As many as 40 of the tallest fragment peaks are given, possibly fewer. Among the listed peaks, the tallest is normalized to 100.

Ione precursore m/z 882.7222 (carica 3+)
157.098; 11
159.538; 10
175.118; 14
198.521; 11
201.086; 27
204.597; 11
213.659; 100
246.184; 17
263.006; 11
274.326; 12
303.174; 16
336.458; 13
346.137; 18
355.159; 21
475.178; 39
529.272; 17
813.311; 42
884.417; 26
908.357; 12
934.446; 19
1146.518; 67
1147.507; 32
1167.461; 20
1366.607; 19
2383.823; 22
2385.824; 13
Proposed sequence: HPDQGDYPEQIGYPDQGGYPEQR 0.90
Elemental formula: C115H160N32O41; Calculated mass: 2645.1419 Da; Intensity explained: 38%; Cleavages seen: 8 of 22; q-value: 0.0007; Neutral mass: 2645.145 Da; Residues the ladder does not order: H1-Y7, P8-Q10, G12-Y13, P14-D15, Q16-Y19, P20-E21
Assignments: y10 1146.518, b7 813.311, int PEQ 355.159, b10 1167.461, y12 1366.607, y8 934.446, y4 529.272, y2 303.174, y1 175.118

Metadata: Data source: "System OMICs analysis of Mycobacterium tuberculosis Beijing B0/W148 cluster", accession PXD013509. Biological source: Mycobacterium tuberculosis. Sample conditions: material: cells; medium: Middlebrook 7H9 with OADC; extract: whole-cell lysate, in-gel trypsin digest. The protease here was trypsin. MS used: Q Exactive.